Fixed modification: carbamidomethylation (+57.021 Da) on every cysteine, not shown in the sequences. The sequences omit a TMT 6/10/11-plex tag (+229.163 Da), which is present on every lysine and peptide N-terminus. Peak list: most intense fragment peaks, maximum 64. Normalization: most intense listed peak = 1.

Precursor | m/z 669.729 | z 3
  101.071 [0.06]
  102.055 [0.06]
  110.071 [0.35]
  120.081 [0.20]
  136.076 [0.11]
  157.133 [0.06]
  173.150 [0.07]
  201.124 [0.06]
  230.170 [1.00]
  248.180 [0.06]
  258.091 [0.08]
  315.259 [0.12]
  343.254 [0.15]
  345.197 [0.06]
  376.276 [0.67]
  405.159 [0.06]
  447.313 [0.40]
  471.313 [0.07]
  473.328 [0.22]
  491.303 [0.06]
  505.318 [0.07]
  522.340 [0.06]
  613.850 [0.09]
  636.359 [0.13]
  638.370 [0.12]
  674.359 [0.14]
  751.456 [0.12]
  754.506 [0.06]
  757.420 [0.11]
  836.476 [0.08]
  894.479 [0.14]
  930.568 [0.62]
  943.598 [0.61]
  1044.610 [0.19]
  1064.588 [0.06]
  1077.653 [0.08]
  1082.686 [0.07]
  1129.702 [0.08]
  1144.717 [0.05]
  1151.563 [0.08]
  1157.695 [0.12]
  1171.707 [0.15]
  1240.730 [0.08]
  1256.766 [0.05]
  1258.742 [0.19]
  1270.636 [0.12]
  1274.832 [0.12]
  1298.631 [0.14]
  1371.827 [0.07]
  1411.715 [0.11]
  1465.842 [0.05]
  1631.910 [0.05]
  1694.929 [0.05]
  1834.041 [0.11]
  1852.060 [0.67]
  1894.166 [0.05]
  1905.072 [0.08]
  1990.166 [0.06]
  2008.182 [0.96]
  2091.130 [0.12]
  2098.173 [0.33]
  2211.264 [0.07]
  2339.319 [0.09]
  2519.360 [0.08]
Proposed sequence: IKQDVESLMEK
Match confidence: 98%
Other candidates: none
PTMs: only the fixed ones; Calculated mass: 2006.1690 Da; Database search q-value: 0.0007; Organism: Homo sapiens; Measured neutral mass: 2006.165 Da
What each peak is:
230.170  tag ion
376.276  y1
943.598  b4
1258.742  b7
1171.707  b6
343.254  b1
636.359  y3
315.259  a1
836.476  y5
1240.730  b7-H2O
505.318  y2
1371.827  b8
102.055  imm(E)
1064.588  y7
101.071  imm(Q)
1631.910  b10

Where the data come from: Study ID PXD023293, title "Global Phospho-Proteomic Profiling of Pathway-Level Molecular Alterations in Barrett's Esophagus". Species sampled: Homo sapiens. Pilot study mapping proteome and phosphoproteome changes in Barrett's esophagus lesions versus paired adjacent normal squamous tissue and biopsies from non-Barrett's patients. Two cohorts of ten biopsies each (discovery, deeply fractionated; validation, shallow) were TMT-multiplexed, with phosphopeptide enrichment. Recorded for this sample: material: esophageal biopsy; multiplexed: Barrett's esophagus, paired adjacent normal and non-Barrett's control biopsies. Proteolysis was carried out with trypsin. The mass spectrometer used for acquisition was Q Exactive HF-X. Charge deconvolution was applied to those fragments whose charge was readable.